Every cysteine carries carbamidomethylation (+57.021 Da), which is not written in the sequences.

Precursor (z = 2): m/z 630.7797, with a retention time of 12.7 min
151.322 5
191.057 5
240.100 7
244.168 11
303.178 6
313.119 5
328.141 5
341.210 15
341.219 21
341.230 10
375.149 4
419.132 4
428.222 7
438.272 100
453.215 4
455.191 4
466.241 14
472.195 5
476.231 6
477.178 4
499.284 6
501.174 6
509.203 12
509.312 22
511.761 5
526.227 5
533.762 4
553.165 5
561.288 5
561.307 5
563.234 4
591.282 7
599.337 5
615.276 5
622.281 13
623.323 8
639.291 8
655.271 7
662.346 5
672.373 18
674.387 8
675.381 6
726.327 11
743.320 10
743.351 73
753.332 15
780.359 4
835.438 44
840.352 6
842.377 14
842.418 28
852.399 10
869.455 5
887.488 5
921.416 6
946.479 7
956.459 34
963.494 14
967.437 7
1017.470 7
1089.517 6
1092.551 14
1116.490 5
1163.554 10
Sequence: GSCNVNYYQR
Reliability: very high
Not ruled out: -
Mods: only the fixed ones
Explained intensity: 25%
Backbone bonds with an ion: 6 of 9
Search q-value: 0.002
Precursor neutral mass: 1259.545 Da
Residues the ladder does not order: G1-S2, N6-Y7, Q9-R10
Fragment ions:
151.322 5 ?
191.057 5 ?
240.100 7 ?
244.168 11 ?
303.178 6 y2
313.119 5 ?
328.141 5 ?
341.210 15 ?
341.219 21 ?
341.230 10 ?
375.149 4 ?
419.132 4 b4
428.222 7 ?
438.272 100 ?
453.215 4 ?
455.191 4 internal-YYQ
466.241 14 y3
472.195 5 ?
476.231 6 ?
477.178 4 ?
499.284 6 ?
501.174 6 b5-NH3
509.203 12 ?
509.312 22 ?
511.761 5 ?
526.227 5 ?
533.762 4 ?
553.165 5 ?
561.288 5 ?
561.307 5 ?
563.234 4 ?
591.282 7 ?
599.337 5 ?
615.276 5 ?
622.281 13 ?
623.323 8 ?
639.291 8 ?
655.271 7 ?
662.346 5 ?
672.373 18 ?
674.387 8 ?
675.381 6 ?
726.327 11 y5-NH3
743.320 10 ?
743.351 73 y5
753.332 15 ?
780.359 4 ?
835.438 44 ?
840.352 6 ?
842.377 14 ?
842.418 28 y6
852.399 10 ?
869.455 5 ?
887.488 5 ?
921.416 6 ?
946.479 7 ?
956.459 34 y7
963.494 14 ?
967.437 7 ?
1017.470 7 ?
1089.517 6 ?
1092.551 14 ?
1116.490 5 y8
1163.554 10 ?

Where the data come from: Proteolytic enzyme: trypsin. Spectra from timsTOF Pro.